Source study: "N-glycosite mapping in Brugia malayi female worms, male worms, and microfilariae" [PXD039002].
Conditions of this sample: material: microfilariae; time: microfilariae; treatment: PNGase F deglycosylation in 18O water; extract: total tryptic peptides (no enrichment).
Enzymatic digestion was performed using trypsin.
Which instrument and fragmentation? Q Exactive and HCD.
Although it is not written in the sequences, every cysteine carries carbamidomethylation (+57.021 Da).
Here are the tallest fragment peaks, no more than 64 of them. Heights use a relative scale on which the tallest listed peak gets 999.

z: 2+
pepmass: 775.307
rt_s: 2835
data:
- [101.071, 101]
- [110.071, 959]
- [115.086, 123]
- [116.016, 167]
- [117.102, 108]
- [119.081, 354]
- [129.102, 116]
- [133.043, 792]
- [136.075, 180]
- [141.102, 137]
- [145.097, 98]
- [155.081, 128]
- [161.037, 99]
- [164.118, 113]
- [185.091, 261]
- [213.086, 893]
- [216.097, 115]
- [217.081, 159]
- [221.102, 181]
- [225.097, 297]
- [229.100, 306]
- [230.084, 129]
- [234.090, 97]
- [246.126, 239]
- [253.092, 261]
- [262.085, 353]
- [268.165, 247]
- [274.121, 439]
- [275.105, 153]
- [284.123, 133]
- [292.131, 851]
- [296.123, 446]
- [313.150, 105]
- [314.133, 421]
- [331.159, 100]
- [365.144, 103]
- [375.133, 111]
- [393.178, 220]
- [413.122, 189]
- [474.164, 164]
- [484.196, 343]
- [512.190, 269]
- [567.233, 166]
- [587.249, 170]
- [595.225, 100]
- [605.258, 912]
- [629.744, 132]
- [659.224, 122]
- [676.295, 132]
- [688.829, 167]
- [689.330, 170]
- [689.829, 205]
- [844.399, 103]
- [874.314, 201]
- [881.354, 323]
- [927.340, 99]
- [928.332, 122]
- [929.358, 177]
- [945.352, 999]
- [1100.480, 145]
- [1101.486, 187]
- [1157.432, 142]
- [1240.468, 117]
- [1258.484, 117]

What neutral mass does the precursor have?
1548.599 Da, found by subtracting 1.00728 from the m/z and multiplying the difference by 2.

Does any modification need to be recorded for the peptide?
Yes, it has oxidation on M5.

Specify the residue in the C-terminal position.
Leucine or isoleucine, L/I.

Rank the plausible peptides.
VCDHM[Oxidation]TNAPDTCI
Match confidence: 99%
Next best: n/a

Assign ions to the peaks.
imm(H) at 110.071 | imm(C(cam)) at 133.043 | y2-H2O at 274.121 | int APD at 284.123 | y2 at 292.131 | int PDT-H2O at 296.123 | int PDT at 314.133 | b3 at 375.133 | y3 at 393.178 | int CDH at 413.122 | int PDTC at 474.164 | a4 at 484.196 | b4 at 512.190 | y5-H2O at 587.249 | b5-CH4SO at 595.225 | y5 at 605.258 | b11²⁺ at 629.744 | b5 at 659.224 | y6 at 676.295 | b7 at 874.314 | b8-CH4SO at 881.354 | b8-H2O at 927.340 | b8-NH3 at 928.332 | b8 at 945.352 | b10 at 1157.432 | b11-H2O at 1240.468 | b11 at 1258.484